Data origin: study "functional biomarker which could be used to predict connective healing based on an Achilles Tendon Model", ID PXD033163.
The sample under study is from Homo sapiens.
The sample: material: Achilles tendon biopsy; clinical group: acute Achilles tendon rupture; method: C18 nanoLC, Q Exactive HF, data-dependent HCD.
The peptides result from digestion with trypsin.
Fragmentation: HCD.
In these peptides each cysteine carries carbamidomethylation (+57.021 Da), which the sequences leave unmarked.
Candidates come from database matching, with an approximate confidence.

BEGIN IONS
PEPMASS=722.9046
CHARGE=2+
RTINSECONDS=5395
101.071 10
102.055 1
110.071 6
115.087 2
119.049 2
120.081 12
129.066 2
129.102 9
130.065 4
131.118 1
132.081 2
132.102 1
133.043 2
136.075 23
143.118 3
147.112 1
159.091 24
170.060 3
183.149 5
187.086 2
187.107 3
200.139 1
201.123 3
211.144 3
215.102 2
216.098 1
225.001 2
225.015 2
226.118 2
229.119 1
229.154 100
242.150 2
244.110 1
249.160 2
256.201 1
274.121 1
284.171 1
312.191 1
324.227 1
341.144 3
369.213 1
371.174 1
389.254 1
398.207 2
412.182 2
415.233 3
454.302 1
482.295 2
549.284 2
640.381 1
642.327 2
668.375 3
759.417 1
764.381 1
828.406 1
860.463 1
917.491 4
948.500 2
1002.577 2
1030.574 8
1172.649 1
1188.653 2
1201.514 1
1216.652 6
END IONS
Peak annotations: 132.102 is y1 +I, 229.154 is y2 +P, 415.233 is y3 +W, 389.254 is b3 +KFI, 549.284 is b4 +C, 759.417 is b6 +PL, 860.463 is b7 +T, 917.491 is b8 +G, 1030.574 is b9 +L, 1216.652 is b10 +W, 211.144 is y2-H2O, 668.375 is y6-H2O, 1002.577 is a9, 1188.653 is a10, 274.121 is int IC, 312.191 is int PLT, 369.213 is int PLTG, 371.174 is int ICP, 482.295 is int PLTGL, 120.081 is immonium F, 133.043 is immonium C(cam), 159.091 is immonium W
Likeliest peptide: KFICPLTGLWPI
Estimated confidence: almost certain, 99%
Other candidates: none close
PTMs: only the fixed ones
Formula: C71H109N15O15S
Error: -0.1 ppm
Share of listed intensity explained: 61%
Bond coverage: 8 of 11
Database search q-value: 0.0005
Precursor neutral mass: 1443.795 Da
Peptide ends: one end was not made by the enzyme
Order not shown by the fragments: K1-I3, P5-L6